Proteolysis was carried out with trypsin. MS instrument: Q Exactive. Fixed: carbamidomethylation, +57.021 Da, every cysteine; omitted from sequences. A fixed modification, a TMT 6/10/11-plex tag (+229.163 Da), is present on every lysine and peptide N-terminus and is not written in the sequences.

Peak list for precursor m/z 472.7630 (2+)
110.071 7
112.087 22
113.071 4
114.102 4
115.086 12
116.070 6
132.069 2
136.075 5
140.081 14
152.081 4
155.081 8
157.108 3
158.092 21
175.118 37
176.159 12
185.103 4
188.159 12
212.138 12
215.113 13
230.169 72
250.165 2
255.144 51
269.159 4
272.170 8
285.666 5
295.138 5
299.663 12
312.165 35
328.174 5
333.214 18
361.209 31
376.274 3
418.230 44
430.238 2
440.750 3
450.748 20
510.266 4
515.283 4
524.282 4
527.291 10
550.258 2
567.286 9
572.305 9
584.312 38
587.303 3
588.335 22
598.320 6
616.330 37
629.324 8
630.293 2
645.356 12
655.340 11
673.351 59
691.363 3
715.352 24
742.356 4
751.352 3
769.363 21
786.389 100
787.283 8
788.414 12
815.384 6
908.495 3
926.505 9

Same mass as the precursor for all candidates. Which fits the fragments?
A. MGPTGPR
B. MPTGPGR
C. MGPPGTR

A
Count of matched b and y ions: 10 for A, 4 for B and 7 for C.

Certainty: 99%
Interpreted peaks: 112.087 [imm(R-NH3)], 155.081 [int GP], 157.108 [y1-H2O], 158.092 [y1-NH3], 175.118 [y1], 230.169 [cleaved tag], 255.144 [y2-NH3], 272.170 [y2], 312.165 [y3-NH3], 333.214 [a1], 361.209 [b1], 418.230 [b2], 430.238 [y4], 510.266 [y5-NH3], 515.283 [b3], 527.291 [y5], 567.286 [y6-NH3], 584.312 [y6], 588.335 [a4], 598.320 [b4-H2O], 616.330 [b4], 645.356 [a5], 655.340 [b5-H2O], 673.351 [b5]